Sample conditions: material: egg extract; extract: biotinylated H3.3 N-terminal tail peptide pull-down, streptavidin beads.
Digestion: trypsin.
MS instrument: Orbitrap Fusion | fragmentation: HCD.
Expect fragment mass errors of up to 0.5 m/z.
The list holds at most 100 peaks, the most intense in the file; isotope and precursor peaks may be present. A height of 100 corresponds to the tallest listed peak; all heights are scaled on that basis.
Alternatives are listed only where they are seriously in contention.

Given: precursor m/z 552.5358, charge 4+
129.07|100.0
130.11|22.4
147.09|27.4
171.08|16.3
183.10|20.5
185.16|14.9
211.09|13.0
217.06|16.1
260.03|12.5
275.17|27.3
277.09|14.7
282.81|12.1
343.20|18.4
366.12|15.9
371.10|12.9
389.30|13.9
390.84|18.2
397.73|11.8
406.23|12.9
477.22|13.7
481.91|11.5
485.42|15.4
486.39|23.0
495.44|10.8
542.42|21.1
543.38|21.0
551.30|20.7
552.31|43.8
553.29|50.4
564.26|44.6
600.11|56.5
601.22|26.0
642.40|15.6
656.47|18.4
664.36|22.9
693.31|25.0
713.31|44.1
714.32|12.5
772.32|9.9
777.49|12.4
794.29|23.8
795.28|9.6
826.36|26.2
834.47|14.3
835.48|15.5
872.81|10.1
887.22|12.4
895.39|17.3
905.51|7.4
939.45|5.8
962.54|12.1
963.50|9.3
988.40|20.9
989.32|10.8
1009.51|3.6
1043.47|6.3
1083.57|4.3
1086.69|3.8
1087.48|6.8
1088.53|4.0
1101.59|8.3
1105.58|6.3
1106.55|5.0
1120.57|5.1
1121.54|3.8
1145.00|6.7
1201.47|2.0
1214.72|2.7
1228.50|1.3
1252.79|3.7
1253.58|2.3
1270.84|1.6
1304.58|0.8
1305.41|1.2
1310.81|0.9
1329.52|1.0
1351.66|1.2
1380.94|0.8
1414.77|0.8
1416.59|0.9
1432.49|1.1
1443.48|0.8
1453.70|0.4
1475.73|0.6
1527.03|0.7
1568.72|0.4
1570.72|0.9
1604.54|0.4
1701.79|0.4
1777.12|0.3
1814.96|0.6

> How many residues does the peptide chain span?
Residues: 20.

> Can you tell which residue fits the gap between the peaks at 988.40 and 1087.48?
Here the gap is 99.08, a match for valine (V) with its residue mass of 99.07.

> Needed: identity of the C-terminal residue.
K, lysine.

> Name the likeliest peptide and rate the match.
TDELREEDVGTGAGLFEIKK
Match probability: 99%

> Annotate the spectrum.
129.07 [y1-H2O] | 147.09 [y1] | 275.17 [y2] | 664.36 [y5] | 988.40 [b8] | 217.06 [b2] | 834.47 [y7] | 389.30 [y6++] | 777.49 [y6] | 962.54 [y9] | 481.91 [y9++] | 989.32 [b8 isotope] | 772.32 [b15++] | 963.50 [y9 isotope] | 905.51 [y8] | 1087.48 [b9] | 1120.57 [y11] | 1088.53 [b9 isotope] | 1121.54 [y11 isotope]

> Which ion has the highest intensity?
Peak m/z 129.07 -> y1-H2O: the last residue (K), charge 1+ after loss of water.